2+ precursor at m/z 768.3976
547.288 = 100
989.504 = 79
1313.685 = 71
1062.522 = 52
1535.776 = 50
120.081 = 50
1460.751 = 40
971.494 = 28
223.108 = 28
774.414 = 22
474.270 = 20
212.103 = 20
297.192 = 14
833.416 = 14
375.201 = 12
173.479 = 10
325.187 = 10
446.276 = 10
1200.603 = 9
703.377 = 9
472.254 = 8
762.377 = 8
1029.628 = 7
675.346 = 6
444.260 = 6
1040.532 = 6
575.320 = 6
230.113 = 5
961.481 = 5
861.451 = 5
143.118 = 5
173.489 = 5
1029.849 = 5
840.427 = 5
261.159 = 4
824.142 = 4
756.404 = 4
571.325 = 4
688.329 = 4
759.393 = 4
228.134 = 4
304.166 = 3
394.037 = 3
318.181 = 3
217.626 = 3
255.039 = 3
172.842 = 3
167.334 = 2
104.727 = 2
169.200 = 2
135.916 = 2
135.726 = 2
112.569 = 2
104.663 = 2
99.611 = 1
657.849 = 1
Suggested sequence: GLFGVTQASQPGGLFG
Chance of being right: 99%
Alternatives: n/a
Modified residues: none | Chemical formula: C70H106N18O21 | Monoisotopic mass: 1534.7780 Da | Mass error: +1.7 ppm | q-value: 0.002 | Protein match: Nuclear pore complex protein Nup98-Nup96 (NUP98, P52948) | Neutral mass: 1534.781 Da | Order taken from the database: G1-F3, P11-G13
Peak labels: 120.081 -> immonium F; 143.118 -> a(2); 212.103 -> int. PGG; 223.108 -> y(2); 228.134 -> int. GGL; 230.113 -> int. TQ; 261.159 -> int. LF; 304.166 -> int. FGV; 318.181 -> b(3); 325.187 -> int. PGGL; 375.201 -> b(4); 446.276 -> a(5); 472.254 -> int. PGGLF; 474.270 -> b(5); 547.288 -> y(6); 575.320 -> b(6); 675.346 -> y(7); 703.377 -> b(7); 756.404 -> b(8)-H2O; 759.393 -> precursor-H2O^2+; 762.377 -> y(8); 774.414 -> b(8); 833.416 -> y(9); 861.451 -> b(9); 961.481 -> y(10); 971.494 -> b(10)-H2O; 989.504 -> b(10); 1062.522 -> y(11); 1200.603 -> b(13); 1313.685 -> b(14); 1460.751 -> b(15); 1535.776 -> precursor

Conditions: The sample analysed here came from Homo sapiens. Sample conditions: run type: fraction series; strain: SK-N-MC expressing HLA-A*02:01; material: cells; health: Ewing sarcoma; treatment: untreated; extract: HLA class I peptides (bb7.2 immunoprecipitation); fraction: 5. A protease was not used on the sample before the peptides were measured. The measurements were made on Orbitrap Fusion.